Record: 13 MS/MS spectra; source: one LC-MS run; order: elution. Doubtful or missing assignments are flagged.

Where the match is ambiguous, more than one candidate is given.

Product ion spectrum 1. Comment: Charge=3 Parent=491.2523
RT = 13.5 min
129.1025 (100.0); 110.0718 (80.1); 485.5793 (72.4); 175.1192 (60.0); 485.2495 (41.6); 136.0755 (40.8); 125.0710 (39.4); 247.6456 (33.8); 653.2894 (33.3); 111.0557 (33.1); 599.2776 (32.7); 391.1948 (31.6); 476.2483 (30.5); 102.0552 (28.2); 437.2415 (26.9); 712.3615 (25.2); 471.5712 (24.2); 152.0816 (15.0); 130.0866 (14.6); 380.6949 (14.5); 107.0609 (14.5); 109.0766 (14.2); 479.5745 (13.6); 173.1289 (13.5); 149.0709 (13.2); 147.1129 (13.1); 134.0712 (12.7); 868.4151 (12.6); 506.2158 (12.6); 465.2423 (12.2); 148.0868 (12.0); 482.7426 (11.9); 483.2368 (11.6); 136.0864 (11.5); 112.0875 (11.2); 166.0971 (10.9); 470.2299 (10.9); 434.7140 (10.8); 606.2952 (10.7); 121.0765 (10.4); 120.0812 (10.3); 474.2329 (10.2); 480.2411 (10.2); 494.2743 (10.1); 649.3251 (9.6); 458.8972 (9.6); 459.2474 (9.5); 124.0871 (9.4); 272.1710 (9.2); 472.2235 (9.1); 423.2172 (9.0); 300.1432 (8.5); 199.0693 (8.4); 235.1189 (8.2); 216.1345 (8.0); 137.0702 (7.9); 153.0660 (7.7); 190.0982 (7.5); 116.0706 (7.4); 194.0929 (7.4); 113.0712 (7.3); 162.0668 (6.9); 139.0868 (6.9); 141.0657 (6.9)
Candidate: [Delta:H(2)C(2)]-ASREEIHEYRR - tentative, 55%
Ion assignments: imm E at 102.0552; imm H at 110.0718; imm R-NH3 at 112.0875; imm Y at 136.0755; y1 at 175.1192; y3 2+ at 247.6456; b5 2+ at 300.1432; y5 2+ at 380.6949; y6 2+ at 437.2415; y10 3+ at 458.8972; b4 at 470.2299; precursor-H2O 3+ at 485.2495; precursor-NH3 3+ at 485.5793; b5 at 599.2776; y4-NH3 at 606.2952; b10 2+ at 649.3251; b6 at 712.3615

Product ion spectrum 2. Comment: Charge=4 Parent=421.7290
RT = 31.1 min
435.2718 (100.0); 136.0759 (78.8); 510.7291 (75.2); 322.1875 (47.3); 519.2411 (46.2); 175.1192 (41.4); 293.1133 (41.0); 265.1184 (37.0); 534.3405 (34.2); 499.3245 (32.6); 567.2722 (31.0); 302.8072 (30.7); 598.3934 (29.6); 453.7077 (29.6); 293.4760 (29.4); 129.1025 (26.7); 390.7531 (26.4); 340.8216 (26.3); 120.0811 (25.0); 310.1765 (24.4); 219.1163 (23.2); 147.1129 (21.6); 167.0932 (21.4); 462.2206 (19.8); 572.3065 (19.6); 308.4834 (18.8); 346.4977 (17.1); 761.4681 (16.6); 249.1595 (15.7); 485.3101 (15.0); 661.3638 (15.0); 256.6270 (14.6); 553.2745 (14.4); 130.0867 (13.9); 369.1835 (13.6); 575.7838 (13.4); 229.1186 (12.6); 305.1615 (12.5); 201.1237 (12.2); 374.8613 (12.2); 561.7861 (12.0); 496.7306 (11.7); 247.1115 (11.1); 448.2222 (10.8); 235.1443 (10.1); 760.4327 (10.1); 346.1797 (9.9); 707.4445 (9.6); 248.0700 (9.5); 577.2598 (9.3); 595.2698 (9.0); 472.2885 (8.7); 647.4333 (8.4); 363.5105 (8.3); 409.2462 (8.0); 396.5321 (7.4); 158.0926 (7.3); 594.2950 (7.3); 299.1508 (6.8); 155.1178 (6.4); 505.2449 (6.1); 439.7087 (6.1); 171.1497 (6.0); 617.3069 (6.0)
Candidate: KREDAEH[Carbamidomethyl]NLVLFR - tentative, 60%
Ion assignments: imm F at 120.0811; y1-NH3 at 158.0926; y1 at 175.1192; b4-NH3 2+ at 256.6270; y2-NH3 at 305.1615; b7 3+ at 308.4834; y2 at 322.1875; b8 3+ at 346.4977; y3 at 435.2718; b7-NH3 2+ at 453.7077; b7 2+ at 462.2206; b8-NH3 2+ at 510.7291; b8 2+ at 519.2411; y4 at 534.3405; b9-NH3 2+ at 567.2722; b9 2+ at 575.7838; y6 at 761.4681

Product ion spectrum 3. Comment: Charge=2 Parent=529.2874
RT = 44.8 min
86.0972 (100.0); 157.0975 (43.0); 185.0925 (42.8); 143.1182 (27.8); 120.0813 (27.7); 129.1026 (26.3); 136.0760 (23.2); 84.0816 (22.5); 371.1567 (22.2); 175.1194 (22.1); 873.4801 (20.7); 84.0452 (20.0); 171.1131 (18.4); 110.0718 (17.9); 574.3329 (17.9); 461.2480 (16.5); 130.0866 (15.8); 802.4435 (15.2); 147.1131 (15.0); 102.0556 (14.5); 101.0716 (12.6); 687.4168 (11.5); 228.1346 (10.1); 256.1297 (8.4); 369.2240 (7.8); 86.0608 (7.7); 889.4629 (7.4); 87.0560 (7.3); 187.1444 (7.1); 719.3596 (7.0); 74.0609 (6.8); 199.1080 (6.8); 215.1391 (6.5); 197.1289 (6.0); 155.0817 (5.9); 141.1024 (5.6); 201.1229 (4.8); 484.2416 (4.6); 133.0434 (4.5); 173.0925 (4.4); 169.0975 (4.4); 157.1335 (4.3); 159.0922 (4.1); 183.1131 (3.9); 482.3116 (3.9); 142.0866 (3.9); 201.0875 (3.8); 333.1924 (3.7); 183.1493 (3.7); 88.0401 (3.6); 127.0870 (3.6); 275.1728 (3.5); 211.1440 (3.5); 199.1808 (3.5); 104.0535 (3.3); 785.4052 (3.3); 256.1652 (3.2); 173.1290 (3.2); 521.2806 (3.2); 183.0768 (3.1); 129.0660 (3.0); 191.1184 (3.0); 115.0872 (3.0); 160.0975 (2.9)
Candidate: [Delta:H(2)C(2)]-SAADLISQAR - fair, 80%
Ion assignments: imm Q-NH3 at 84.0452; a1 at 86.0608; imm L/I at 86.0972; imm D at 88.0401; imm Q at 101.0716; a2 at 157.0975; int. IS-CO at 173.1290; y1 at 175.1194; int. IS-H2O at 183.1131; b2 at 185.0925; int. IS at 201.1229; a3 at 228.1346; b3 at 256.1297; b4 at 371.1567; y4 at 461.2480; b5 at 484.2416; y5 at 574.3329; y6 at 687.4168; y7 at 802.4435; y8 at 873.4801

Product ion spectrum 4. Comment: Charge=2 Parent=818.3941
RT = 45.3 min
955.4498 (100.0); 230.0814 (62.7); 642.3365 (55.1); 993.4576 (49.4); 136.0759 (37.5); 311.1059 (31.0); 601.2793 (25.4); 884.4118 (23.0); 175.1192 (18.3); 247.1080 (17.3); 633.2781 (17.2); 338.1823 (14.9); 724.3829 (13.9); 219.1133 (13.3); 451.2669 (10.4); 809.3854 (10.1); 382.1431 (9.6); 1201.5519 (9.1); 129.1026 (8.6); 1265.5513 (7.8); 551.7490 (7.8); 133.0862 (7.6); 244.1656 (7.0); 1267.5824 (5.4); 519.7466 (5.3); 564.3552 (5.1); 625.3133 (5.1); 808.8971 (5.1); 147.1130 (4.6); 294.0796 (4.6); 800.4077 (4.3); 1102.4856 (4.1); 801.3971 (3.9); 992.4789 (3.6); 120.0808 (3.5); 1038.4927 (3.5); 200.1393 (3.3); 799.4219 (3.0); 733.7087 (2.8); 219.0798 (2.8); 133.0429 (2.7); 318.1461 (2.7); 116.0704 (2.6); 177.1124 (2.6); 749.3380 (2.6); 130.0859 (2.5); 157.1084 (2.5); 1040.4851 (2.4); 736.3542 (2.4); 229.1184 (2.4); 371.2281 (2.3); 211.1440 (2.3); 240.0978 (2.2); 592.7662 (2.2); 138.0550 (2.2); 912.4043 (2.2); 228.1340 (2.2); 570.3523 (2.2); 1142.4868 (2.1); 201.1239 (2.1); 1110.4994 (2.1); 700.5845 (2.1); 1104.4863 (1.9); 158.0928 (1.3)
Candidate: RLWADPGAQAC[Carbamidomethyl]FSR isolated at M+1 - speculative, 30%
Ion assignments: imm F at 120.0808; imm C(cam) at 133.0429; y1-H2O at 157.1084; y1-NH3 at 158.0928; y1 at 175.1192; b5-NH3 at 625.3133; b5 at 642.3365; precursor-H2O 2+ at 808.8971; precursor-NH3 2+ at 809.3854; y9 at 993.4576

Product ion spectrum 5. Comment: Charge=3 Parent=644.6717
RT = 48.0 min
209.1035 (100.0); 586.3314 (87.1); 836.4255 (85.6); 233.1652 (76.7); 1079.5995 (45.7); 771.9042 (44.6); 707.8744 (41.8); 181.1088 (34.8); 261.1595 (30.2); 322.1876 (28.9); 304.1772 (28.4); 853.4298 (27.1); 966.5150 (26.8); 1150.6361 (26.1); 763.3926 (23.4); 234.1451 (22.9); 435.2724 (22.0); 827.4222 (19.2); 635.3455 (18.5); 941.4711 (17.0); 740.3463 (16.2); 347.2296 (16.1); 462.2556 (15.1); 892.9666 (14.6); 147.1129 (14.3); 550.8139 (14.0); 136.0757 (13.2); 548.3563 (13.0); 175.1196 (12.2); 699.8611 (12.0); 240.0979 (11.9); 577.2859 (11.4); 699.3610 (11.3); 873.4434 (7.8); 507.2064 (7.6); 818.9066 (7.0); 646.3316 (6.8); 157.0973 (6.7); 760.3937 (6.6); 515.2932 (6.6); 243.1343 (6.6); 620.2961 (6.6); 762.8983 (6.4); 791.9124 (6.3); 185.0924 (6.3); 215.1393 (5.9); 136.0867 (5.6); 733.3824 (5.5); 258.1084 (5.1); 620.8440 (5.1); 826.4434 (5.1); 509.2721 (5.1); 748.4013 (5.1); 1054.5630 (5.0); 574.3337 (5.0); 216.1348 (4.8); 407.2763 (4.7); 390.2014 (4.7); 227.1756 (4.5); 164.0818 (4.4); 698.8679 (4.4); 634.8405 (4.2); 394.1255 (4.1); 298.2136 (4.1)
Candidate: FLEQQN[Deamidated]AALRGELSQAR - good, 90%; or FLEQQ[Deamidated]NAALRGELSQAR - speculative, 5%
The fragments leave the site open.
Precursor mass error: +3.7 ppm
Ion assignments for the first candidate: y1 at 175.1196; int. LE-CO at 215.1393; a2 at 233.1652; int. EQ-H2O at 240.0979; int. LE at 243.1343; int. EQ at 258.1084; b2 at 261.1595; b3 at 390.2014; y9 2+ at 515.2932; y10 2+ at 550.8139; y5 at 574.3337; y11 2+ at 586.3314; y12-H2O 2+ at 634.8405; y13-H2O 2+ at 698.8679; y13-NH3 2+ at 699.3610; y13-NH3 2+ iso1 at 699.8611; y13 2+ at 707.8744; y7 at 760.3937; y14-H2O 2+ at 762.8983; y14-NH3 2+ at 763.3926; y14 2+ at 771.9042; y15-H2O 2+ at 827.4222; y15 2+ at 836.4255; y16 2+ at 892.9666

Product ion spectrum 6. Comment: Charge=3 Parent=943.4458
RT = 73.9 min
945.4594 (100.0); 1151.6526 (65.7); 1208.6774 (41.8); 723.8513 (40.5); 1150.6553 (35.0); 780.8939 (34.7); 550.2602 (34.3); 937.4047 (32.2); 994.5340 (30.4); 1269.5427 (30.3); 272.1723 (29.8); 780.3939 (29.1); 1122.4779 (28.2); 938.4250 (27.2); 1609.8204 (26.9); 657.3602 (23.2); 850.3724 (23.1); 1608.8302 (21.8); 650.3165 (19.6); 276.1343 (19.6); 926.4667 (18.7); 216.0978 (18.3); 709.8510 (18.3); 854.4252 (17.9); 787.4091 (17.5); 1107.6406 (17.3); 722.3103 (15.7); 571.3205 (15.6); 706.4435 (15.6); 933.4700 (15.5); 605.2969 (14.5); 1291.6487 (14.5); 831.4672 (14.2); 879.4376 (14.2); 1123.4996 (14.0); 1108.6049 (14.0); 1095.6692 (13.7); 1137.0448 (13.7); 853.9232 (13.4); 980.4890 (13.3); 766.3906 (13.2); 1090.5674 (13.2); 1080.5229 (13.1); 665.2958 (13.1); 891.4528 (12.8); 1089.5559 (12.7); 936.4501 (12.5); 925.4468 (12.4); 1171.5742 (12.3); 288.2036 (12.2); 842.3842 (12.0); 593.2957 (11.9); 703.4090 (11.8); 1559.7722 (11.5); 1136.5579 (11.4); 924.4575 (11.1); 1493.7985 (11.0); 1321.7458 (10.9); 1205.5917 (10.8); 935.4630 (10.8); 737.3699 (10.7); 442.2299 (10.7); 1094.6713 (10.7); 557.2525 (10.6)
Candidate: SQSEKQTYLEEMHLEDATRFC[Carbamidomethyl]PK isolated at M+1 - tentative, 50%
Ion assignments: b2 at 216.0978; y4 2+ at 276.1343; y20 3+ at 842.3842; y7 at 879.4376; precursor-NH3 3+ at 937.4047; y15 2+ at 938.4250; y9 at 1123.4996

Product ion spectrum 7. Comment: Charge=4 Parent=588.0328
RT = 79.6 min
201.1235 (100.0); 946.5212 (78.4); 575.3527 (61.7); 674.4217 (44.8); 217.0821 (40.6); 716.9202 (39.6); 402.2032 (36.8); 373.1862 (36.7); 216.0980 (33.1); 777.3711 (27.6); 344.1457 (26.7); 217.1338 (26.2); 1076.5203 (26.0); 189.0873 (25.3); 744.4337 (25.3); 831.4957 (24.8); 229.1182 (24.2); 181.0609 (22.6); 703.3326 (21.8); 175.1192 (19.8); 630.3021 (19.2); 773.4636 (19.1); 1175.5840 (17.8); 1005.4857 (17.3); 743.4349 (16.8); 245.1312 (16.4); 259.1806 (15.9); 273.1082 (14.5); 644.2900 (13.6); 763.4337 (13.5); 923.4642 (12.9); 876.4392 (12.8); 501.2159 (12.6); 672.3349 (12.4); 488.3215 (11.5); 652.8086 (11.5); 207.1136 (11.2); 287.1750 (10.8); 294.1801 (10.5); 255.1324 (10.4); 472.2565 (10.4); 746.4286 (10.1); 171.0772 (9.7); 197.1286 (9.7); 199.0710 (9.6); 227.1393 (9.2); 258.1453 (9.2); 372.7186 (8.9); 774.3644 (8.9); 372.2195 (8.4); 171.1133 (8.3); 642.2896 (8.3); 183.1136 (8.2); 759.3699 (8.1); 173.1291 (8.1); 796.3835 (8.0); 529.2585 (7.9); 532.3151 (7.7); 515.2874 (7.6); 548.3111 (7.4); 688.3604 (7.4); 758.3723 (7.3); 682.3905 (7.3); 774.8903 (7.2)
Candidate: [Delta:H(2)C(2)]-IFDLQDWTQEDERDKDAAK - speculative, 35%
Ion assignments: y2-NH3 at 201.1235; y5-NH3 2+ at 258.1453; a2 at 259.1806; b2 at 287.1750; b3 at 402.2032; b4 at 515.2874; y5 at 532.3151; y11-NH3 2+ at 644.2900; y11 2+ at 652.8086; y12 2+ at 703.3326; b6 at 758.3723

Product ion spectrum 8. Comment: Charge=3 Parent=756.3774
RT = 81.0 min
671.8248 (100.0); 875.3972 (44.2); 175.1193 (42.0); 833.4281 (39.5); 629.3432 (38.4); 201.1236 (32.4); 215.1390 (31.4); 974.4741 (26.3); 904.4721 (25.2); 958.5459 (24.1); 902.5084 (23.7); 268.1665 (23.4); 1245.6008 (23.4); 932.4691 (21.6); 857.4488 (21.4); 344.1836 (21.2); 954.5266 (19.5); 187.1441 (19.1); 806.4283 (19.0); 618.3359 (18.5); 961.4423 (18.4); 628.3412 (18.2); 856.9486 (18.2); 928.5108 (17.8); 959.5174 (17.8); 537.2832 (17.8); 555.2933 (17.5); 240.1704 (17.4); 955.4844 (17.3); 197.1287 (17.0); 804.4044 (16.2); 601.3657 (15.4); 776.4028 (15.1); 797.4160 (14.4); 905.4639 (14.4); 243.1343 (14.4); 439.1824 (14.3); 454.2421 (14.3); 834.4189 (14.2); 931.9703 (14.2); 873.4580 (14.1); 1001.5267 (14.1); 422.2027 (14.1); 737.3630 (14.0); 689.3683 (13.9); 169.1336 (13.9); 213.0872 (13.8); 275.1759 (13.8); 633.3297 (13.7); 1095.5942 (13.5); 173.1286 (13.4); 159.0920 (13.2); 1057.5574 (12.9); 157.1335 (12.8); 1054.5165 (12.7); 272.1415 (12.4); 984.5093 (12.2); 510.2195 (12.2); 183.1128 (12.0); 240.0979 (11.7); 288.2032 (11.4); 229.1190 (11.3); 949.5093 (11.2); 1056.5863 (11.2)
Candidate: [Delta:H(2)C(2)]-QIWTLEQPPDEAGSAAVC[Carbamidomethyl]LR - good, 90%
Precursor mass error: +2.3 ppm
Ion assignments: imm W at 159.0920; y1 at 175.1193; a2 at 240.1704; b2 at 268.1665; y2 at 288.2032; int. TLE at 344.1836; int. PPDE at 439.1824; b3 at 454.2421; int. PPDEA at 510.2195; b4-H2O at 537.2832; b4 at 555.2933; y5 at 618.3359; y13 2+ at 671.8248; y6 at 689.3683; y7 at 776.4028; b6 at 797.4160; y8 at 833.4281; y9 at 904.4721; y12 at 1245.6008

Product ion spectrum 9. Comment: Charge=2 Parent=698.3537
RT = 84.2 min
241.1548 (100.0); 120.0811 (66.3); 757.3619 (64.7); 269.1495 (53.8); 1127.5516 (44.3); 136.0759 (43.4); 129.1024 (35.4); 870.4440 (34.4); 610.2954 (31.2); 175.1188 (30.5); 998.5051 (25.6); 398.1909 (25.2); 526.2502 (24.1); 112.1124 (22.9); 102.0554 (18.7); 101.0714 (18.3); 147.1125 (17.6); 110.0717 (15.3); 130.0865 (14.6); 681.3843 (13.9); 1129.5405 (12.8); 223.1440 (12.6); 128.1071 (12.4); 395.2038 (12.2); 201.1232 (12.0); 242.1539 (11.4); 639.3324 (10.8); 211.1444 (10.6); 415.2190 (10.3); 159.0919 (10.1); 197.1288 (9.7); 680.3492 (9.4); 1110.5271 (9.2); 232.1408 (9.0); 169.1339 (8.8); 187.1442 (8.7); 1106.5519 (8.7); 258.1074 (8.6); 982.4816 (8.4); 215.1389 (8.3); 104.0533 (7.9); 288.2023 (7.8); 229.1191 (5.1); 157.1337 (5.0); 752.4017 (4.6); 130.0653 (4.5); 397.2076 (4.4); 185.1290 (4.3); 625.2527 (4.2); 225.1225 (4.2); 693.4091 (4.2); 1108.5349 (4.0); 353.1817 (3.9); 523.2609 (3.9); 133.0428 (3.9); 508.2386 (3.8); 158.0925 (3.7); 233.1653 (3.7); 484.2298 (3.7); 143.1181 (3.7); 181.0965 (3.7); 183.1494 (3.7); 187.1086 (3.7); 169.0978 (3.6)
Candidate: [Delta:H(2)C(2)]-ELEQLFSQYGR - good, 90%
Precursor mass error: +7.0 ppm
Ion assignments: imm Q at 101.0714; imm E at 102.0554; imm F at 120.0811; imm Y at 136.0759; y1-NH3 at 158.0925; y1 at 175.1188; y2 at 232.1408; a2 at 241.1548; int. EQ at 258.1074; b2 at 269.1495; y3 at 395.2038; b3 at 398.1909; b4-H2O at 508.2386; y4 at 523.2609; b4 at 526.2502; y5 at 610.2954; b5 at 639.3324; y6 at 757.3619; y7 at 870.4440; y8 at 998.5051; y9-NH3 at 1110.5271; y9 at 1127.5516

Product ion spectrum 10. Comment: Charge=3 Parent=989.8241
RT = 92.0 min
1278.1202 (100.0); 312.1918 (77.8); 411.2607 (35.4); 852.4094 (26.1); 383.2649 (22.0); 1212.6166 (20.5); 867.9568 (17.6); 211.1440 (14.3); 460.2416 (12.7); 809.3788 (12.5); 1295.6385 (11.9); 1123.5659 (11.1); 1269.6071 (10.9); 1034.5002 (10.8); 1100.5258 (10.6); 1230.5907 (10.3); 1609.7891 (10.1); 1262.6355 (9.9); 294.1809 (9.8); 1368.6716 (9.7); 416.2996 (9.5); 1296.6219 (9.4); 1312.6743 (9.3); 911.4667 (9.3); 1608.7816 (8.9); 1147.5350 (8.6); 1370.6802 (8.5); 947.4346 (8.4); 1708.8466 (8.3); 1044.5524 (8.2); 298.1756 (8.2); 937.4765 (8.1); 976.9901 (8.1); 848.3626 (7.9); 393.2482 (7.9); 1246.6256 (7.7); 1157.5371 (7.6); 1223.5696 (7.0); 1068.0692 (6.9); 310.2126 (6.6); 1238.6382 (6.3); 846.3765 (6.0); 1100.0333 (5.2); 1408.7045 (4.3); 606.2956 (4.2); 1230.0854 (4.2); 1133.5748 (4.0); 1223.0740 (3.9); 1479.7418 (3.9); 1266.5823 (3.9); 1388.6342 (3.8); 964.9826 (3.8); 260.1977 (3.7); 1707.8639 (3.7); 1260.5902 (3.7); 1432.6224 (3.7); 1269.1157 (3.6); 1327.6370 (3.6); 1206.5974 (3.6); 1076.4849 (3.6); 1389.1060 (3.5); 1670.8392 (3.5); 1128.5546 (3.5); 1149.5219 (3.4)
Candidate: TPLVPGFEC[Carbamidomethyl]SGIVEALGDSVKGYEIGDR isolated at M+2 - good, 90%
Ion assignments: int. PL at 211.1440; b3-H2O at 294.1809; int. PLV at 310.2126; b3 at 312.1918; a4 at 383.2649; b4-H2O at 393.2482; b4 at 411.2607; y8-H2O 2+ at 460.2416; y7 at 809.3788; y8 at 937.4765; y10 at 1123.5659; y24-H2O 2+ at 1269.1157; y24-NH3 2+ at 1269.6071; y24 2+ at 1278.1202; y12 at 1295.6385; y25 2+ at 1327.6370; y13 at 1408.7045; y14 at 1479.7418; y15 at 1608.7816; y15 iso1 at 1609.7891; b16 at 1670.8392; y16 at 1707.8639

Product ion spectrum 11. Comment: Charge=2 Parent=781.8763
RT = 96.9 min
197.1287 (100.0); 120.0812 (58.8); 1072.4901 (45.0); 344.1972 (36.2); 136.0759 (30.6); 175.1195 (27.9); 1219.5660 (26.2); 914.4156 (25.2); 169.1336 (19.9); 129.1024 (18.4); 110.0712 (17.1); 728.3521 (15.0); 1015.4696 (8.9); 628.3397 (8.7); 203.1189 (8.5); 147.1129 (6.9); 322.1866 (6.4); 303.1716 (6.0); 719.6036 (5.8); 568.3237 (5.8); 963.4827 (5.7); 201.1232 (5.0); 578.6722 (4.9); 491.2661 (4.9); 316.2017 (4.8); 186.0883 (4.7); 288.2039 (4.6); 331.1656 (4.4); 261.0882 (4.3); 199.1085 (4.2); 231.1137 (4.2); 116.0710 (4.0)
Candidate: [Delta:H(2)C(2)]-LGFFGTGEC[Carbamidomethyl]FVFR - good, 90%
Precursor mass error: -0.5 ppm
Ion assignments: imm F at 120.0812; a2 at 169.1336; y1 at 175.1195; b2 at 197.1287; a3 at 316.2017; y2 at 322.1866; b3 at 344.1972; b4 at 491.2661; y4 at 568.3237; y5 at 728.3521; y7 at 914.4156; y8 at 1015.4696; y9 at 1072.4901; y10 at 1219.5660

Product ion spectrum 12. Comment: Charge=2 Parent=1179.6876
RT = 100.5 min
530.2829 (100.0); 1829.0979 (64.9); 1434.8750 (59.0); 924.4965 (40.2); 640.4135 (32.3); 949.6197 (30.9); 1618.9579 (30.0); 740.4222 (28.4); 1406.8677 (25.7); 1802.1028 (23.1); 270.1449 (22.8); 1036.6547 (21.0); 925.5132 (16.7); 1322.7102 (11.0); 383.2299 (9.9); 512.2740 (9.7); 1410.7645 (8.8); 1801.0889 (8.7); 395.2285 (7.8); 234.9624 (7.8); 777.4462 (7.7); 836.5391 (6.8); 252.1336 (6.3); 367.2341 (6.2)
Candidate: RLGSLLPVLSPTSLPSPLPATLE - good, 90%
Precursor mass error: +1.5 ppm
Organism: Homo sapiens
Ion assignments: int. PAT-H2O at 252.1336; int. PAT at 270.1449; int. LPAT at 383.2299; int. LPSP at 395.2285; y5-H2O at 512.2740; y5 at 530.2829; b6 at 640.4135; y7 at 740.4222; b8 at 836.5391; y9 at 924.4965; b9 at 949.6197; b10 at 1036.6547; y13 at 1322.7102; b14 at 1434.8750; b16 at 1618.9579; a18 at 1801.0889; b18 at 1829.0979

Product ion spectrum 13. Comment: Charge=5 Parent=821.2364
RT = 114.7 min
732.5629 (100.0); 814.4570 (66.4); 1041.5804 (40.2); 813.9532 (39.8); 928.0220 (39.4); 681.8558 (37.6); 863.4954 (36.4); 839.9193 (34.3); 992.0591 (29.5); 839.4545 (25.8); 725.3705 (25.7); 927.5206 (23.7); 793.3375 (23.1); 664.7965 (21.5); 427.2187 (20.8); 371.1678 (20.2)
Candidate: LHEEELRDLQVSVESQQVQQVEVEATVKPELTAALR isolated at M+1 - speculative, 20%; or LHEEELRDLQVSVESQQVQ[Deamidated]QVEVEATVKPELTAALR - speculative, 20%; or LHEEELRDLQVSVESQQVQQ[Deamidated]VEVEATVKPELTAALR - speculative, 15%
Ion assignments for the first candidate: b11 2+ at 681.8558; b12 2+ at 725.3705; y15 2+ at 813.9532; y15 2+ iso1 at 814.4570; y16 2+ at 863.4954; y17 2+ at 927.5206; y17 2+ iso1 at 928.0220

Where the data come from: Species listed for the study: Homo sapiens and Mus musculus. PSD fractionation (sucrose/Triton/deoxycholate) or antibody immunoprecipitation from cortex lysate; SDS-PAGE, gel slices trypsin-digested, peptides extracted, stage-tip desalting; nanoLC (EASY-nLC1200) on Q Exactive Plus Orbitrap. Recorded for this sample: strain: hiPSC-derived induced neurons; material: induced neurons; time: 3 weeks; extract: postsynaptic density fraction. Peptides were produced with trypsin as the protease. For these spectra the fragmentation method was HCD.